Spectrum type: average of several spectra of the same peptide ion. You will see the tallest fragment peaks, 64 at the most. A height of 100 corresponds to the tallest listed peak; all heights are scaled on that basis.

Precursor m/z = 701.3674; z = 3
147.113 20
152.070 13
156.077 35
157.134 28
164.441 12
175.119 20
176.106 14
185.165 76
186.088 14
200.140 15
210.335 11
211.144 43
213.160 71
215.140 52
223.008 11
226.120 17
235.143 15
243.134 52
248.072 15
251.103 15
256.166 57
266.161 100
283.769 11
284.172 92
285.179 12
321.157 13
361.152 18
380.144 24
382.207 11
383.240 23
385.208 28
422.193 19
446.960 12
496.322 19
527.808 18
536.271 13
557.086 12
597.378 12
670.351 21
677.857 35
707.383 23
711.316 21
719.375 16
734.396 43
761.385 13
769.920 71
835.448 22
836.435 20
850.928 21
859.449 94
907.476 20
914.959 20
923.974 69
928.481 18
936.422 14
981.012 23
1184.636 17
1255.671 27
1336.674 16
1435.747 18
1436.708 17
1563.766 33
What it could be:
#1 AAIEY[+15.9949]AIANDRDSVTLVHK (confidence 0.99)
Chemical formula: C91H148N26O31 | Calculated monoisotopic mass: 2101.0804 Da | Matched intensity: 45% | From protein: Isocitrate dehydrogenase [NADP] (icd, P08200) | Location: 212-230 | Species: Escherichia coli
Peak assignments: 147.113 (y1), 256.166 (b3), 266.161 (y2-18), 284.172 (y2), 285.179 (y2 iso1), 380.144 (int. EY[+15.9949]A), 383.240 (y3), 385.208 (b4), 422.193 (int. IEY[+15.9949]), 496.322 (y4), 527.808 (y9(2+)), 597.378 (y5), 677.857 (y12(2+)), 734.396 (y13(2+)), 769.920 (y14(2+)), 850.928 (y15-17(2+)), 859.449 (y15(2+)), 914.959 (y16-18(2+)), 923.974 (y16(2+))

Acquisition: Taxonomy: Escherichia coli. Which fragmentation method? HCD.